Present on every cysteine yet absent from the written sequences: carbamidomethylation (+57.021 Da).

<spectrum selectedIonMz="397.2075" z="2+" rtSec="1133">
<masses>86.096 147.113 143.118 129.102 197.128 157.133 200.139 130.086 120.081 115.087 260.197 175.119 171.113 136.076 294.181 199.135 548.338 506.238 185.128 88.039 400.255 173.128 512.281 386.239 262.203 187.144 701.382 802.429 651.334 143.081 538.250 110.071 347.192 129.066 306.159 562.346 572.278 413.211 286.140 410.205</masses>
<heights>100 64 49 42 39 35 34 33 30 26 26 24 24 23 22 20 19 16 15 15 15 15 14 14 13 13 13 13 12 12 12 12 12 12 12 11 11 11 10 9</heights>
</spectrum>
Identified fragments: y(1) +K 147.113, y(2) +F 294.181, y(4) +ED 538.250, y(5) +I 651.334, b(2) +AA 143.081, y(1)-H2O 129.102, y(1)-NH3 130.086, a(2) 115.087, imm L/I 86.096, imm D 88.039, imm F 120.081
ID: AAIEDFK
Assignment confidence: 95%
Molecular formula: C36H56N8O12 | Error: -1.7 ppm | Observed mass: 792.400 Da | Order not fixed by the main ion series: E4-D5

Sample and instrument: Digested with trypsin. MS/MS on Orbitrap Fusion, fragmentation by HCD.